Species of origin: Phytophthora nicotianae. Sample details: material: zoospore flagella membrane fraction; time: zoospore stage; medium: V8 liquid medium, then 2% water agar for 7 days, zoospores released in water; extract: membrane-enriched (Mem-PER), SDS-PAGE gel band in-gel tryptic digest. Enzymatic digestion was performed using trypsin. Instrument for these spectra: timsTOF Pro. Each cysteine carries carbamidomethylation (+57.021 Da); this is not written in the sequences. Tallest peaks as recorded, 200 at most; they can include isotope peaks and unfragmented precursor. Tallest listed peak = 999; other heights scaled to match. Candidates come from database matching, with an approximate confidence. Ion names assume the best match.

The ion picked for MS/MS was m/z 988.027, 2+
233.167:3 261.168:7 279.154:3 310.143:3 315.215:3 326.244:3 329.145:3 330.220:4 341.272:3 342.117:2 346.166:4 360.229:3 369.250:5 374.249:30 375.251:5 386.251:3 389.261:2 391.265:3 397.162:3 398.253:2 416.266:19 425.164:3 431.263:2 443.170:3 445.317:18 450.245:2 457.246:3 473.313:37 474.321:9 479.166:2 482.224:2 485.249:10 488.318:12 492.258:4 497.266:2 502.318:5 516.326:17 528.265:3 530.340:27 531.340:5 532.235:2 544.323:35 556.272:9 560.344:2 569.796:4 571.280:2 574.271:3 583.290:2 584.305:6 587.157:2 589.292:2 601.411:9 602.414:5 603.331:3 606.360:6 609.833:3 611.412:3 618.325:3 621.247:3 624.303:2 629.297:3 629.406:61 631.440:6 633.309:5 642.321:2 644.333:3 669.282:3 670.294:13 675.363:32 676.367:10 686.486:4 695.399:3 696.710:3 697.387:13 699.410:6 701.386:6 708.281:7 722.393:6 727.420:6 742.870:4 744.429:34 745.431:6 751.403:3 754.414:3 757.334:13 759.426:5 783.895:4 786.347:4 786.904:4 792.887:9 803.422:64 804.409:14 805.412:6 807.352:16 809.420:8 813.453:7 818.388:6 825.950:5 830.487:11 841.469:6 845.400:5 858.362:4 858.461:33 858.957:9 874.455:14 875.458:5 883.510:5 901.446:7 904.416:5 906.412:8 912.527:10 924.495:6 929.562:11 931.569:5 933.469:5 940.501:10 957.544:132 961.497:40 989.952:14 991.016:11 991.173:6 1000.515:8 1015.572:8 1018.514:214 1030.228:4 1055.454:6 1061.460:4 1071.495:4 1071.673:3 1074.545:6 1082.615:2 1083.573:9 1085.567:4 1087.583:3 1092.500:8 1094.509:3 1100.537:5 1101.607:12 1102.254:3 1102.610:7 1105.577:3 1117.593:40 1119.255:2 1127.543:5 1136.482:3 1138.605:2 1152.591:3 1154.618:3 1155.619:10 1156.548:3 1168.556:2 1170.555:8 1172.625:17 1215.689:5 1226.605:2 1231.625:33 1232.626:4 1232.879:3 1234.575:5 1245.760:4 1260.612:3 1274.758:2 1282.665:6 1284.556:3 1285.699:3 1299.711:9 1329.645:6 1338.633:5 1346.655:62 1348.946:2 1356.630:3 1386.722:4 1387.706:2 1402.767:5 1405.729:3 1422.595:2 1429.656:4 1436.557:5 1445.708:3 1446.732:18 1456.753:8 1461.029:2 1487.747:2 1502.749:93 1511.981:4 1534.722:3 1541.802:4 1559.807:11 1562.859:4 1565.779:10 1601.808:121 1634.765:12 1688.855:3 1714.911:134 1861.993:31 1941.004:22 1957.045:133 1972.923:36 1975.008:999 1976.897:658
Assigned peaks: a2 at 233.17, internal-VDN at 329.15, internal-FLV at 360.23, internal-LVGV at 369.25, b3 at 374.25, b3 13C at 375.25, y3-H2O at 398.25, y3 at 416.27, a4 at 445.32, b4 at 473.31, b4 13C at 474.32, b5 at 530.34, b5 13C at 531.34, y4 at 544.32, a6 at 601.41, a6 13C at 602.41, b6 at 629.41, y5 at 675.36, y5 13C at 676.37, y14-H2O^2 at 742.87, b7 at 744.43, b7 13C at 745.43, y15-NH3^2 at 792.89, y6 at 803.42, a8 at 830.49, b8 at 858.46, y7 at 874.46, y7 13C at 875.46, b9-NH3 at 940.50, b9 at 957.54, y8 at 961.50, y9-H2O at 1000.52, y9 at 1018.51, b11-H2O at 1083.57, y10-NH3 at 1100.54, b11 at 1101.61, b11 13C at 1102.61, y10 at 1117.59, b12-H2O at 1154.62, b12-NH3 at 1155.62, b12 at 1172.63, y11 at 1231.63, y11 13C at 1232.63, b13-H2O at 1282.67, y12-NH3 at 1329.65, y12 at 1346.66, y13 at 1445.71, y14 at 1502.75, b15-H2O at 1541.80, b15 at 1559.81, y15 at 1601.81, y16 at 1714.91, y17 at 1861.99
Rank 1: IFLVGVDNVGSAQMQQIR (99%)
Modifications: none
Elemental formula: C86H143N25O26S
Calculated monoisotopic mass: 1974.0357 Da
Matched intensity: 37%
Observed mass: 1974.039 Da